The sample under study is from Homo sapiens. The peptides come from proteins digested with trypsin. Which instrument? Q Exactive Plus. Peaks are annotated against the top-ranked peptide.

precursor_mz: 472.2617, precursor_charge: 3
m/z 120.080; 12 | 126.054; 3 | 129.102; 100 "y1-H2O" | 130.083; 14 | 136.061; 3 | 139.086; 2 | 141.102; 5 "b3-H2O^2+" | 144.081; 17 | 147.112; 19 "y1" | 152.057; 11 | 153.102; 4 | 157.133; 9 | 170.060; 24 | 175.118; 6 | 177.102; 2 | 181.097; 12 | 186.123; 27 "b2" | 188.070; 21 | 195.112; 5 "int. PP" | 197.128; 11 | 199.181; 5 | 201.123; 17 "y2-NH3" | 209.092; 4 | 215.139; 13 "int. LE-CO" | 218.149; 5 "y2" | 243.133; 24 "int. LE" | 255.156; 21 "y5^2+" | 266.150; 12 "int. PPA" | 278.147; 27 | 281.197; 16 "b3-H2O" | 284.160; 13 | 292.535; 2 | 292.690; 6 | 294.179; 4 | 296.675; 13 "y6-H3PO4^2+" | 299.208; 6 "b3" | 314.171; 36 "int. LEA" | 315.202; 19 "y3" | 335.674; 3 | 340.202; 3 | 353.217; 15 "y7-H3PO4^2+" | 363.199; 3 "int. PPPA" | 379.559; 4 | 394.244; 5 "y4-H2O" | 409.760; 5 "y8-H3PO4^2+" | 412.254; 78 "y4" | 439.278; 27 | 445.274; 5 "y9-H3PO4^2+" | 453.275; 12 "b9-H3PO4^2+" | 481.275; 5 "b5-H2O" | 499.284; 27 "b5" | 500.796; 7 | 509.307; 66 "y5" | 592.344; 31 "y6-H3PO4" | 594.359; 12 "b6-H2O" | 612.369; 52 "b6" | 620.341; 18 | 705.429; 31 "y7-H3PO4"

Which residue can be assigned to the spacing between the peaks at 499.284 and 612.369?
Observed difference: 113.085. Matching residue: leucine or isoleucine (L/I). Residue mass: 113.084.

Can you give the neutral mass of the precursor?
The calculation (m/z − 1.00728) × 3 returns 1413.763 Da.

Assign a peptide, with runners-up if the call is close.
GKLEAIIT(ph)PPPAK
Match confidence: 0.99

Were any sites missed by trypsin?
Cleavage did not occur after K2; the total is 1.

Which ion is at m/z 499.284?
Peak at m/z 499.284, assigned b5: the first 5 residues (GKLEA), charge 1+.